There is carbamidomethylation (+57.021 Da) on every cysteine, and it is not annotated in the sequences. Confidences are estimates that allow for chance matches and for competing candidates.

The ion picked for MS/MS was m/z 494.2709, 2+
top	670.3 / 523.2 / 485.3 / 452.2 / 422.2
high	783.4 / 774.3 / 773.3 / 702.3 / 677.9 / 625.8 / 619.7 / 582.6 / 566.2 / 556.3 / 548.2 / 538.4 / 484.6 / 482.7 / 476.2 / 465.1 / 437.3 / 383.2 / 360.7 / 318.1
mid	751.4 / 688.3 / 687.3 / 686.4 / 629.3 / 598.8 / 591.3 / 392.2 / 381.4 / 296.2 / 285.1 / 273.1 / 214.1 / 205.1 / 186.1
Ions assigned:
| m/z | ion |
|---|---|
| 485.3 | prec-H2O++ |
| 670.3 | y(6) |
| 523.2 | y(5) |
| 422.2 | y(4) |
| 465.1 | b(4) |
| 548.2 | b(5)-H2O |
| 318.1 | b(3) |
| 702.3 | b(7)-H2O |
| 566.2 | b(5) |
| 783.4 | y(7) |
| 392.2 | y(7)++ |
| 205.1 | b(2) |
Candidate sequences:
#1 FGLFTPGSR[+6.0201] 99%
Mods: a heavy SILAC label on R9
Molecular formula: C40[13C]6H68N12O12
Error: -0.9 ppm
Share of listed intensity explained: 45%
Cleavages seen: 4 of 8
Organism: Homo sapiens
Precursor neutral mass: 986.527 Da

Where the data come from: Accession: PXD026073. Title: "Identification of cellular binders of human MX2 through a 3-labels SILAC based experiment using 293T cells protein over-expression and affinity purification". The sample originates from Homo sapiens. The study searches for cellular proteins that bind the interferon-induced antiviral protein MX2 in human 293T cells. Tagged MX2, MX1, the MX2 R11-13A mutant, GFP or GFP fused to the MX2 amino-terminal domain, or empty vector were over-expressed in cells labelled by 3-plex SILAC, affinity purified, pooled and compared by binding protein ratios. SILAC-labelled 293T cells transfected with tagged constructs; streptavidin affinity purification; pooled samples on SDS-PAGE, in-gel trypsin digestion; nanoLC C18 reversed phase, Orbitrap Velos Pro, data-dependent Top20 CID. The sample: strain: 293T; material: cell lysate; extract: streptavidin affinity purification. Proteolytic enzyme: trypsin. The measurements were made on LTQ Orbitrap Velos. Fragment masses are of low resolution, good to about 0.5 m/z.